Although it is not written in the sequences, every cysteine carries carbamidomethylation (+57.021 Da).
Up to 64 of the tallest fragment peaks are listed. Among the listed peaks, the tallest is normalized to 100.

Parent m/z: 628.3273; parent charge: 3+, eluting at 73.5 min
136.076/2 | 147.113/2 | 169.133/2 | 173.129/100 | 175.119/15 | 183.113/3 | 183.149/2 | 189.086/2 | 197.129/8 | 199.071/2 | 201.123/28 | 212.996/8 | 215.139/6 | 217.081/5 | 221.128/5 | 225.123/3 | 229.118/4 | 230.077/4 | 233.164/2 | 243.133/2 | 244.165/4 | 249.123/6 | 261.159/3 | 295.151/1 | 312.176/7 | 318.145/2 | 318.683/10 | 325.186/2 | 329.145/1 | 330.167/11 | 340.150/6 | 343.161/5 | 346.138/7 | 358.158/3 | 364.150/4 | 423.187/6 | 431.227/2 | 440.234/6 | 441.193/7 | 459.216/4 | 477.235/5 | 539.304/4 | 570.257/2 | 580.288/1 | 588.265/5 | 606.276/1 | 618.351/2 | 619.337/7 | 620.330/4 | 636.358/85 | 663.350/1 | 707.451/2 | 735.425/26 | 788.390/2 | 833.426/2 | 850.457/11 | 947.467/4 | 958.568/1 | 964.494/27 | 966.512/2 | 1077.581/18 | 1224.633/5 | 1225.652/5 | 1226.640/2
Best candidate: TVELDTFLNDVPVQHR
Posterior probability: 99%
Other possibilities: none in contention
Theoretical neutral mass: 1881.9585 Da; Precursor error: +0.8 ppm; Explained intensity: 88%
Fragment assignments: 169.133 [int. VP-CO], 173.129 [a2], 175.119 [y1], 183.113 [b2-H2O], 189.086 [int. DT-CO], 197.129 [int. VP], 199.071 [int. DT-H2O], 201.123 [b2], 215.139 [int. EL-CO], 217.081 [int. DT], 221.128 [int. TF-CO], 225.123 [int. EL-H2O], 229.118 [int. VE], 230.077 [int. ND], 233.164 [int. FL-CO], 243.133 [int. EL], 249.123 [int. TF], 261.159 [int. FL], 295.151 [y2-NH3], 312.176 [y2], 318.683 [y5²⁺], 325.186 [int. PVQ], 329.145 [int. NDV], 330.167 [b3], 340.150 [int. ELD-H2O], 343.161 [int. LND], 346.138 [int. DTF-H2O], 358.158 [int. ELD], 364.150 [int. DTF], 440.234 [y3], 477.235 [int. LDTF], 539.304 [y4], 619.337 [y5-NH3], 636.358 [y5], 663.350 [y11²⁺], 735.425 [y6], 788.390 [b7-H2O], 833.426 [y7-NH3], 850.457 [y7], 947.467 [y8-NH3], 964.494 [y8], 1077.581 [y9], 1224.633 [y10]

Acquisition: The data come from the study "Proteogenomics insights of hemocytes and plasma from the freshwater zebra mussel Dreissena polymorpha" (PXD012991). The sample was taken from Dreissena polymorpha. enzyme=trypsin. The mass spectrometer used for acquisition was Q Exactive.